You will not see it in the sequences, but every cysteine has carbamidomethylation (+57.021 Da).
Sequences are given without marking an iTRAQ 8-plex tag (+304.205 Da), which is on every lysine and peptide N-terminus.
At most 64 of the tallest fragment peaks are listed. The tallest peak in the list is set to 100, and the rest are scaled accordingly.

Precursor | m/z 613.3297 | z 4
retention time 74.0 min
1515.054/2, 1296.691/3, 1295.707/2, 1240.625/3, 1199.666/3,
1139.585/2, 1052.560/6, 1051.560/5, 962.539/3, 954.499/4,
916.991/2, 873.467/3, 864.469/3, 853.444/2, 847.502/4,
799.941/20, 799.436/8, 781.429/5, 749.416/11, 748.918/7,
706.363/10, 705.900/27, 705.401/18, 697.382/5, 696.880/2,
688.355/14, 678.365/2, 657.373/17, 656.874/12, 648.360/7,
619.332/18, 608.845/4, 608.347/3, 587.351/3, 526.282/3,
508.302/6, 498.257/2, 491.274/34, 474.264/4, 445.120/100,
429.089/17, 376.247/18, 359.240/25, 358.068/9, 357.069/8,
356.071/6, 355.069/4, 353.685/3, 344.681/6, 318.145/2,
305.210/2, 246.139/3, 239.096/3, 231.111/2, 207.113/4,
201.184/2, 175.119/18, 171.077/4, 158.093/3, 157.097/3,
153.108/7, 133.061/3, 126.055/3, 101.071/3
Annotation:
| m/z | ion |
|---|---|
| 175.119 | y1 |
| 359.240 | y3 |
| 474.264 | y4 |
| 587.351 | y5 |
| 847.502 | y7 |
| 962.539 | y8 |
| 608.347 | y10++ |
| 656.874 | y11++ |
| 705.401 | y12++ |
| 748.918 | y13++ |
| 799.436 | y14++ |
| 376.247 | b1 |
| 491.274 | b2 |
| 619.332 | b3 |
| 706.363 | b4 |
| 853.444 | b5 |
| 954.499 | b6 |
| 158.093 | y1-NH3 |
| 1295.707 | y11-NH3 |
| 648.360 | y11-NH3++ |
| 696.880 | y12-NH3++ |
| 864.469 | y15-NH3++ |
| 688.355 | b4-H2O |
| 678.365 | a4 |
| 608.845 | precursor-H2O++++ |
| 101.071 | Imm-Q |
| 305.210 | cleaved tag |
| 657.373 | y11++ isotope |
| 705.900 | y12++ isotope |
| 749.416 | y13++ isotope |
| 1296.691 | y11-NH3 isotope |
Peptide: ADQSFTSPPPRDFLLDIAR, 99%
Calculated mass: 2449.2908 Da | Mass error: -0.5 ppm | Share of listed intensity explained: 53% | Backbone bonds with an ion: 15 of 18 | Measured neutral mass: 2449.290 Da

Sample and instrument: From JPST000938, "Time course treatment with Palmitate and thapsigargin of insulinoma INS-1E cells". In terms of species, the sample is from Rattus rattus. Proteolytic enzyme: trypsin. The peptide ions were fragmented by HCD; the mass spectrometer was LTQ Orbitrap Velos.